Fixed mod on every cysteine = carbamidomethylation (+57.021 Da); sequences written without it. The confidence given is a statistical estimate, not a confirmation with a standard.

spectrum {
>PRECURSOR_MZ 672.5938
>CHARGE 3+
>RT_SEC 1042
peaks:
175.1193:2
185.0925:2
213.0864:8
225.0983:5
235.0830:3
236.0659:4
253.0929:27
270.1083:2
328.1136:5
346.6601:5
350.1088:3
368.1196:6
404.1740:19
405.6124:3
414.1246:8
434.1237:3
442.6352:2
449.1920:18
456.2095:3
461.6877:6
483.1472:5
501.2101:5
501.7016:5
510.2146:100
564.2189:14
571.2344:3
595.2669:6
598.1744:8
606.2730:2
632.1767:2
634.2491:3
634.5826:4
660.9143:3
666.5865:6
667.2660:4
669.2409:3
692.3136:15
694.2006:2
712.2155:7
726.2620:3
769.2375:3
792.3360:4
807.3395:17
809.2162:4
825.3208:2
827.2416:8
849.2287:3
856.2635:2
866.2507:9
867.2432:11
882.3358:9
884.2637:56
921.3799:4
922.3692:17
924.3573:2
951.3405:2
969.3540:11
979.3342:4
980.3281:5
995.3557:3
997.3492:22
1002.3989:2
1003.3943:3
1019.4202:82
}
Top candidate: DHDDDNDGIPDDKDNCR
ID confidence: 99%
Mods: only the fixed ones | Chemical formula: C76H114N26O37S | Monoisotopic mass: 2014.7559 Da | Precursor mass error: +1.8 ppm | Intensity explained: 92% | From protein: Thrombospondin-1 (THBS1, P07996) | Location: 895-911 | Measured neutral mass: 2014.760 Da
Fragment ions:
y1 175.1193
internal PD-28 185.0925
internal PD 213.0864
y3^2 225.0983
b2-18 235.0830
b2 253.0929
internal PDD 328.1136
y5^2 346.6601
b3-18 350.1088
b3 368.1196
y6^2 404.1740
b7-17^2 405.6124
b7^2 414.1246
b8-17^2 434.1237
b8^2 442.6352
y3 449.1920
internal PDDK 456.2095
y7^2 461.6877
b4 483.1472
y8-18^2 501.2101
y8-17^2 501.7016
y8^2 510.2146
y4 564.2189
internal PDDKD 571.2344
y10^2 595.2669
b5 598.1744
y16^3 634.2491
y16^3 isotope 634.5826
precursor-18^3 666.5865
y5 692.3136
b6-18 694.2006
b6 712.2155
y6 807.3395
b7 827.2416
a8 856.2635
b8-18 866.2507
b8-17 867.2432
y15^2 882.3358
b8 884.2637
y7 922.3692
a9 969.3540
b9-18 979.3342
b9-17 980.3281
b9 997.3492
y8-17 1002.3989
y8-17 isotope 1003.3943
y8 1019.4202

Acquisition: organism=Homo sapiens. Sample conditions: material: peripheral blood mononuclear cell nuclear extract; treatment: none (nuclear proteome); extract: nuclear extract, FASP digest; method: label-free, SAX fractionation; fraction: SAX pH 3. For these spectra the fragmentation method was HCD.